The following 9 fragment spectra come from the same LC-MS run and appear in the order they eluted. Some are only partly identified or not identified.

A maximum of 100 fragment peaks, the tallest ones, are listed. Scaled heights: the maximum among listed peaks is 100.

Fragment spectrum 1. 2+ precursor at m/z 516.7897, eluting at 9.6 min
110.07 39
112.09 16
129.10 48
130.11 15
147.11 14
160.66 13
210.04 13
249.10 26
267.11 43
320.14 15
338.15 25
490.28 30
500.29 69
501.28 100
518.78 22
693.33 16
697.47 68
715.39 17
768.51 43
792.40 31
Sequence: not identified

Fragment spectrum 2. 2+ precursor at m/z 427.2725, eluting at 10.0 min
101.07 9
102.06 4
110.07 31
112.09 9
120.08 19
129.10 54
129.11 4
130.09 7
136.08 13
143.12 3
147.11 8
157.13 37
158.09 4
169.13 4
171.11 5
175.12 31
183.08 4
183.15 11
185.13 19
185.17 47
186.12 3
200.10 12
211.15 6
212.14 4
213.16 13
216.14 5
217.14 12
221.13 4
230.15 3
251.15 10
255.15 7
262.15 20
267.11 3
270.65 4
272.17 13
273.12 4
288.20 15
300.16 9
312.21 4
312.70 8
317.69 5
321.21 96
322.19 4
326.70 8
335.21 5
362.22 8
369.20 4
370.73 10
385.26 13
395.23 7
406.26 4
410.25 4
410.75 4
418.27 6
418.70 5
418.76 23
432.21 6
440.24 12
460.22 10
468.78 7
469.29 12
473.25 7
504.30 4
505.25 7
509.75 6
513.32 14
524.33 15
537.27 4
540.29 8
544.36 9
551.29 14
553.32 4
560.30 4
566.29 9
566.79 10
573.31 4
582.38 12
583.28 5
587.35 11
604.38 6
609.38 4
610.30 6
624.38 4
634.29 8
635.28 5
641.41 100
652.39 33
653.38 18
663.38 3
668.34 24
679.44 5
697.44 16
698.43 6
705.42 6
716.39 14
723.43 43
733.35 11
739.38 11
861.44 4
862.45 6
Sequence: LAQRLPR - 70%; else another sequence or form - 30%
Ion assignments: 101.07 = imm Q | 112.09 = imm R-NH3 | 129.11 = imm R | 157.13 = a2 | 158.09 = y1-NH3 | 175.12 = y1 | 185.13 = b2 | 255.15 = y2-NH3 | 272.17 = y2 | 326.70 = y5-NH3++ | 335.21 = y5++ | 362.22 = y6-NH3++ | 370.73 = y6++ | 385.26 = y3 | 418.27 = p-H2O++ | 418.76 = p-NH3++ | 469.29 = b4 | 524.33 = y4-NH3 | 582.38 = b5 | 652.39 = y5-NH3 | 679.44 = b6 | 723.43 = y6-NH3

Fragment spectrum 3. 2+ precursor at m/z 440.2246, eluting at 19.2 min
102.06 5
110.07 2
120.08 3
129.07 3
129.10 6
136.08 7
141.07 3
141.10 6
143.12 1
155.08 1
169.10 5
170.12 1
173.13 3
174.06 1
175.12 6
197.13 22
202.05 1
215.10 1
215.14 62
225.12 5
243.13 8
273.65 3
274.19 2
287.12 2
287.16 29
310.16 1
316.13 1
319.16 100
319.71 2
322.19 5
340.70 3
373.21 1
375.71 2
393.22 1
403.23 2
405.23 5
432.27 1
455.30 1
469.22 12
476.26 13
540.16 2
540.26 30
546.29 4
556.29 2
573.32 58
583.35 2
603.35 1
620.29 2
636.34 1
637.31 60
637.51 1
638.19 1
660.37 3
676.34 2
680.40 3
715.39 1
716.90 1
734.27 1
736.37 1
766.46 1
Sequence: ELPAM(ox)FR - 95%
Ion assignments: 102.06 = a1 | 120.08 = imm F | 141.10 = PA-CO internal | 169.10 = PA internal | 175.12 = y1 | 215.14 = a2 | 225.12 = b2-H2O | 243.13 = b2 | 287.16 = y5-CH4SO++ | 316.13 = PAM(ox) internal | 319.16 = y5++ | 322.19 = y2 | 375.71 = y6++ | 393.22 = b4-H2O | 405.23 = y3-CH4SO | 469.22 = y3 | 476.26 = y4-CH4SO | 540.26 = y4 | 573.32 = y5-CH4SO | 620.29 = y5-NH3 | 637.31 = y5

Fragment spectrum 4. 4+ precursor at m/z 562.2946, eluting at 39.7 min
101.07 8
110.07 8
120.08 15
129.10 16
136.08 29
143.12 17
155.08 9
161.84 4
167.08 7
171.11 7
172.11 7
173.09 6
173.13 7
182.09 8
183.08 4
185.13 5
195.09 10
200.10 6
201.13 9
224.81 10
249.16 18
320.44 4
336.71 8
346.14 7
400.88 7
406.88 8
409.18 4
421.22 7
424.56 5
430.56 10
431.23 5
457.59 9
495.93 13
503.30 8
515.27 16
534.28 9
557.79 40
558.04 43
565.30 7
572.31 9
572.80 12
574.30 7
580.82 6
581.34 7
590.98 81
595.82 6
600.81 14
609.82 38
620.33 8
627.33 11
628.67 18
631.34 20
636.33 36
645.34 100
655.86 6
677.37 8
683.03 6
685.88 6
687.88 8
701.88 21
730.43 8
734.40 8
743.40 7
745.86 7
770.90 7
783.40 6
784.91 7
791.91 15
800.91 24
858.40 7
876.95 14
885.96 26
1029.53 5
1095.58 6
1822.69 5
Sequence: QAYIGLDDLLDEIDRRNAR - 90%
Ion assignments: 101.07 = a1 | 136.08 = imm Y | 143.12 = IG-CO internal | 171.11 = IG internal | 172.11 = a2 | 182.09 = b2-H2O | 183.08 = b2-NH3 | 200.10 = b2 | 224.81 = y5+++ | 336.71 = y5++ | 346.14 = b3-NH3 | 457.59 = y11+++ | 495.93 = y12+++ | 515.27 = b5-H2O | 534.28 = y13+++ | 557.79 = p-H2O++++ | 558.04 = p-NH3++++ | 572.80 = y9++ | 590.98 = y15+++ | 620.33 = y10-H2O++ | 628.67 = y16+++ | 677.37 = y11-NH3++ | 683.03 = y17+++ | 685.88 = y11++ | 734.40 = y12-H2O++ | 743.40 = y12++ | 791.91 = y13-H2O++ | 800.91 = y13++ | 858.40 = b8-H2O | 876.95 = y15-H2O++ | 885.96 = y15++

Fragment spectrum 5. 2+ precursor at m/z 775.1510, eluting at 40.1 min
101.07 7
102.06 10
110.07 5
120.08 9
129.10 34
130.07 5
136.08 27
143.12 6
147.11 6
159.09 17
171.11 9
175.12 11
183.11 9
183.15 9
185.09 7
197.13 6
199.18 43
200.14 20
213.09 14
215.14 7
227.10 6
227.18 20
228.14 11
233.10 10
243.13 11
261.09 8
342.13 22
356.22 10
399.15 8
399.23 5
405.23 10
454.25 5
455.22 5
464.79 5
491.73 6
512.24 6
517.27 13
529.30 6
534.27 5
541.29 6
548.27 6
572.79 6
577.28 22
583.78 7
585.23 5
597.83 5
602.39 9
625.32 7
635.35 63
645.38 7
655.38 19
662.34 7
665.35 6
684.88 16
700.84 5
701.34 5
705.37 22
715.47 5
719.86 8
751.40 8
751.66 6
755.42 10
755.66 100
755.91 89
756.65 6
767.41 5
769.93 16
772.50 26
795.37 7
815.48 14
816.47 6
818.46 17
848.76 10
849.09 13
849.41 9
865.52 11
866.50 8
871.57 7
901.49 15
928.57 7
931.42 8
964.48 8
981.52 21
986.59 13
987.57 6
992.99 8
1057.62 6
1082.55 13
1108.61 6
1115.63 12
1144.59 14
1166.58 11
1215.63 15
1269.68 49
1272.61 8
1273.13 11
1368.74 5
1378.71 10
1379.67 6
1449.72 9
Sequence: no reliable match

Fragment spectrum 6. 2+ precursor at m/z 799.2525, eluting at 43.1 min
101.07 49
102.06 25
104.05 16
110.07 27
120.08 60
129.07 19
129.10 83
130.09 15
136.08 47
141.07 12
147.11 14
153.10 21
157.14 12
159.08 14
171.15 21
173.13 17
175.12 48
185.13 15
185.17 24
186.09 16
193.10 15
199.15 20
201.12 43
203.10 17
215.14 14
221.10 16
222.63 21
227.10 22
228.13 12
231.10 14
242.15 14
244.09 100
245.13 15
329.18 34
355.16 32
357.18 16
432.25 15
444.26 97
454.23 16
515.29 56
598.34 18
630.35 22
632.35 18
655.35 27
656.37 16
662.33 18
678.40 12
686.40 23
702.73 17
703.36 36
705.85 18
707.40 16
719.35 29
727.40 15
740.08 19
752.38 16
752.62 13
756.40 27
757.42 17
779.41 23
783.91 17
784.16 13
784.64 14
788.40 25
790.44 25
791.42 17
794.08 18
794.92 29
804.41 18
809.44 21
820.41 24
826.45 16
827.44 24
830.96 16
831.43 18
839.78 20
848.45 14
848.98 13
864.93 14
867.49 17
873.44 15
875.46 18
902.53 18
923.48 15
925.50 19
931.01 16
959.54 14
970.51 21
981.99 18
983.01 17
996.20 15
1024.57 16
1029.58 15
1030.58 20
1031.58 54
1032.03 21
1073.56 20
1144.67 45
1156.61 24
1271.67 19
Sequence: unknown

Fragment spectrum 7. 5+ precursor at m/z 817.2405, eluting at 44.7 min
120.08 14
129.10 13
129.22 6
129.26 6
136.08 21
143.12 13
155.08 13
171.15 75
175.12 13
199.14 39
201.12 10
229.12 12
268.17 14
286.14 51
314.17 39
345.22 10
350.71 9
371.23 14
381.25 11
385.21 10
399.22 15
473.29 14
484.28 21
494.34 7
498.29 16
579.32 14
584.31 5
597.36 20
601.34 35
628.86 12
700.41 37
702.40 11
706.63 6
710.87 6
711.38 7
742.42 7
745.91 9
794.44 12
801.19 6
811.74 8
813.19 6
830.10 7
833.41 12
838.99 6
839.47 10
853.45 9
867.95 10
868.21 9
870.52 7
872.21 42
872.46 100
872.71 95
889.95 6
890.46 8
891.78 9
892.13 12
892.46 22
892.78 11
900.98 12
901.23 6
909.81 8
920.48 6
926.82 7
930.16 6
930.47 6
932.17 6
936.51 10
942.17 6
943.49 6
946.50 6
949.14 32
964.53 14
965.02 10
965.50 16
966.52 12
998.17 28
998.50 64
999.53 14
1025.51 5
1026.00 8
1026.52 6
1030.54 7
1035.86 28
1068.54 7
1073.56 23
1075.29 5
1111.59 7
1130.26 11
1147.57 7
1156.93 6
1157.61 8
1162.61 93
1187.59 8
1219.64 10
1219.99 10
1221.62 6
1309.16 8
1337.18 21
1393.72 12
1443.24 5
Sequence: VVDLGIPGILLFGIPREKDETAREAYDDEGIVQQAVR - 90%
Ion assignments: 120.08 = imm F | 136.08 = imm Y | 171.15 = a2 | 175.12 = y1 | 199.14 = b2 | 268.17 = GIP internal | 286.14 = DLG internal | 314.17 = b3 | 345.22 = y3 | 350.71 = y6++ | 381.25 = LGIP internal | 385.21 = VDLG internal | 473.29 = y4 | 484.28 = b5 | 494.34 = PGILL internal | 584.31 = y5-NH3 | 597.36 = b6 | 601.34 = y5 | 700.41 = y6 | 870.52 = y8 | 892.46 = y23+++ | 949.14 = y25+++ | 998.17 = y26+++ | 998.50 = y26+++ isotope | 1025.51 = y18++ | 1035.86 = y27+++ | 1073.56 = y28+++ | 1130.26 = y30+++ | 1162.61 = y31+++

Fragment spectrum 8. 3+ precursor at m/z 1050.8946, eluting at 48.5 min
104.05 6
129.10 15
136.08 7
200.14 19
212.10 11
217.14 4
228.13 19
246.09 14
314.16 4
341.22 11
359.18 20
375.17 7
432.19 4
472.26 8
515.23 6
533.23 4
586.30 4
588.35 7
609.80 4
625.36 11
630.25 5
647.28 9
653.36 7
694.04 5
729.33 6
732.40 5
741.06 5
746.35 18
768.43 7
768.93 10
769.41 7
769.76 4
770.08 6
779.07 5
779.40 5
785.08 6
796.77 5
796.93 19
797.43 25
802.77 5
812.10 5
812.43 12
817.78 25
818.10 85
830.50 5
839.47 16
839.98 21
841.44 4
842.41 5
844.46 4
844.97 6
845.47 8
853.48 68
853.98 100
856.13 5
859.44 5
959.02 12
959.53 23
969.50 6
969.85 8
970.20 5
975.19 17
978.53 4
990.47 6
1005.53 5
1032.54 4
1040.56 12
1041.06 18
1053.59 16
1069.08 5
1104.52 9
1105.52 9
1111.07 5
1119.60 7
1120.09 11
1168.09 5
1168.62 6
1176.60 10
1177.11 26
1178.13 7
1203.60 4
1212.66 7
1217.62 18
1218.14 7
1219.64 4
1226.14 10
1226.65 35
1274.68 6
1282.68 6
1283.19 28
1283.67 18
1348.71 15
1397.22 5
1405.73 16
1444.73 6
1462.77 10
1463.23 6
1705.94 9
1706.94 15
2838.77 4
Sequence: none found

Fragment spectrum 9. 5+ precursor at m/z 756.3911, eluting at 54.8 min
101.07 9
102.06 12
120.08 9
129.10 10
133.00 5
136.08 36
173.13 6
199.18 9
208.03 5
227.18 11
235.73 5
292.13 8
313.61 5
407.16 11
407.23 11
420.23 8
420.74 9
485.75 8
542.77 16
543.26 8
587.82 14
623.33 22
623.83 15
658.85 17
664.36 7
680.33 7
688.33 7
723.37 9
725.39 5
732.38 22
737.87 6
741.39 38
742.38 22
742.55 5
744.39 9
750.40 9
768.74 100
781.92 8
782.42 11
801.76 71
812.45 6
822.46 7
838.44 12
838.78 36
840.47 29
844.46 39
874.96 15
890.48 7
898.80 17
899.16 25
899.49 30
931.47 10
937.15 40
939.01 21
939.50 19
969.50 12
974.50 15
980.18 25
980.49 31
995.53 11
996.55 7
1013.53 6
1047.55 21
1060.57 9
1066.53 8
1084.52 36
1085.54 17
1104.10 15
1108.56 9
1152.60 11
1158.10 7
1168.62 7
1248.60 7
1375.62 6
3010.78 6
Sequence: unknown

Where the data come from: This one is from Desulfofundulus sp. TPOSR. The sample: strain: TPOSR (DSM 110707); genome: GCF_011393055.1; material: cells; treatment: lactate (20 mM) as electron donor; time: mid-exponential phase. For digestion, trypsin was used. Acquisition: HCD on Orbitrap Exploris 480.